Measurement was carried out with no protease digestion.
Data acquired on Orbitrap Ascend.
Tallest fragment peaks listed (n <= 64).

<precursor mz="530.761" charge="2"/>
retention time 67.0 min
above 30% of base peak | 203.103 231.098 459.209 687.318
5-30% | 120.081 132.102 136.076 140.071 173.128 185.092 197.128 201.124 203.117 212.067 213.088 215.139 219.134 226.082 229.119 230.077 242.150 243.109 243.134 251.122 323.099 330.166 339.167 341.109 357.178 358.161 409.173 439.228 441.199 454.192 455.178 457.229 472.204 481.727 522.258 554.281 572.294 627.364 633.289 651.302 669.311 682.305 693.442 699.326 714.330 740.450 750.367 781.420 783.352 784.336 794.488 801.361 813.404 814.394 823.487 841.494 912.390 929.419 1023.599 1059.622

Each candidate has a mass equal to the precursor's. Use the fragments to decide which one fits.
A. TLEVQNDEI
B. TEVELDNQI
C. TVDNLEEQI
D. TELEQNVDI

Candidate B, TEVELDNQI. Number of matched b and y ions: 3 for A, 8 for B, 4 for C and 4 for D.

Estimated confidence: firm
What each peak is: 132.102 is y1, 231.098 is b2, 330.166 is b3, 459.209 is b4, 572.294 is b5, 687.318 is b6, 801.361 is b7, 929.419 is b8, 242.150 is y2-H2O, 243.134 is y2-NH3, 357.178 is y3-NH3, 472.204 is y4-NH3, 714.330 is y6-NH3, 813.404 is y7-NH3, 213.088 is b2-H2O, 441.199 is b4-H2O, 554.281 is b5-H2O, 669.311 is b6-H2O, 783.352 is b7-H2O, 784.336 is b7-NH3, 912.390 is b8-NH3, 203.103 is a2, 201.124 is int. EV-CO, 229.119 is int. EV, 230.077 is int. DN, 243.109 is int. NQ, 358.161 is int. EVE, 457.229 is int. VELD